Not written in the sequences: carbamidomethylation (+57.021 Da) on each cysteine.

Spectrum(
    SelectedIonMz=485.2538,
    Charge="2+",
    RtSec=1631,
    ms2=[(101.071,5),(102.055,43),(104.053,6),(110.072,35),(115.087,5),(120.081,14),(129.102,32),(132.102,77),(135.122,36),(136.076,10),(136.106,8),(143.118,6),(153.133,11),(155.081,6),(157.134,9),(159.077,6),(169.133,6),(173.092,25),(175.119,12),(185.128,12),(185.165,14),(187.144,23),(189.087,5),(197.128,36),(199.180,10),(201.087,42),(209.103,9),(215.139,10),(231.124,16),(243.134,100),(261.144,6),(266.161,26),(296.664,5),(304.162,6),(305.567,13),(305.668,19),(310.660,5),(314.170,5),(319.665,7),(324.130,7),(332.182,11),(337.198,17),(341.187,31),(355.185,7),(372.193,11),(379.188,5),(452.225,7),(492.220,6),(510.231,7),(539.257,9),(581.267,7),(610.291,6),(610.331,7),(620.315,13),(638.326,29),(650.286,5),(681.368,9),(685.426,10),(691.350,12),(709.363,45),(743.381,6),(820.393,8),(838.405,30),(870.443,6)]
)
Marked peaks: 132.102 is y1; 261.144 is y2; 332.182 is y3; 266.161 is b2; 337.198 is b3; 452.225 is b4; 539.257 is b5; 638.326 is b6; 319.665 is b6^2+; 709.363 is b7; 355.185 is b7^2+; 838.405 is b8; 243.134 is y2-H2O; 314.170 is y3-H2O; 620.315 is b6-H2O; 310.660 is b6-H2O^2+; 691.350 is b7-H2O; 820.393 is b8-H2O; 610.331 is a6; 681.368 is a7; 173.092 is internal AE-CO; 201.087 is internal AE; 209.103 is internal HA; 324.130 is internal HAD; 102.055 is imm. E; 110.072 is imm. H
Rank 1: KHADSVAEL (confidence 0.99)
Modifications: none | Monoisotopic mass: 968.4927 Da | Precursor mass error: +0.3 ppm | Share of listed intensity explained: 57% | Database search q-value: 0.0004

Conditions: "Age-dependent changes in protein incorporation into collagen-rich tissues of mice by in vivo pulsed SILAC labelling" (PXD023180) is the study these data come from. The biological material was derived from Mus musculus. Sample details: treatment: pulsed SILAC heavy lysine diet. Proteins were digested with trypsin. Precursors were fragmented using HCD.